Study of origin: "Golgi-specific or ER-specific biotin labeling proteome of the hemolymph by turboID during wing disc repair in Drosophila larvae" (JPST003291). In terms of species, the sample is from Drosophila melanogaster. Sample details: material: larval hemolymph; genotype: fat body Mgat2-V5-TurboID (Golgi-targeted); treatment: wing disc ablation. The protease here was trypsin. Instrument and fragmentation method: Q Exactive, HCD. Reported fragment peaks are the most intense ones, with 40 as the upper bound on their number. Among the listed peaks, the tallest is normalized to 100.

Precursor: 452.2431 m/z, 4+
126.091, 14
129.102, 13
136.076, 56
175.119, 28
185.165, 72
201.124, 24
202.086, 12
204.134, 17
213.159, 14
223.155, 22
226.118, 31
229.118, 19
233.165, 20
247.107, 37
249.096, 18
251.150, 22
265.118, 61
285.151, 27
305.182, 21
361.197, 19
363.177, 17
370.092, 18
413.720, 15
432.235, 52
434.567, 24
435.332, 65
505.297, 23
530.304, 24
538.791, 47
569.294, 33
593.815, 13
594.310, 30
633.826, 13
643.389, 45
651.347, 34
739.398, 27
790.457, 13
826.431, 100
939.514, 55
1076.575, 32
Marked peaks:
175.119  y1 +R
361.197  y2 +W
432.235  y3 +A
569.294  y4 +H
285.151  y4²⁺
739.398  y6 +GL
826.431  y7 +S
413.720  y7²⁺
939.514  y8 +L
1076.575  y9 +H
538.791  y9²⁺
651.347  y11²⁺ +PQ
434.567  y11³⁺
213.159  b2 +LV
593.815  y10-H2O²⁺
594.310  y10-NH3²⁺
185.165  a2
201.124  int. LS
223.155  int. HL-CO
226.118  int. PQ
229.118  int. VE
251.150  int. HL
363.177  int. PQH
136.076  Y immonium
Proposed sequence: LVEYPQHLSGLHAWR [99%]
PTMs: none | Molecular formula: C84H124N24O21 | Mass error: +3.3 ppm | Organism: Drosophila melanogaster | Measured neutral mass: 1804.943 Da | Termini: one end was not made by the enzyme | Order not shown by the fragments: L1-V2, E3-Y4, P5-Q6, G10-L11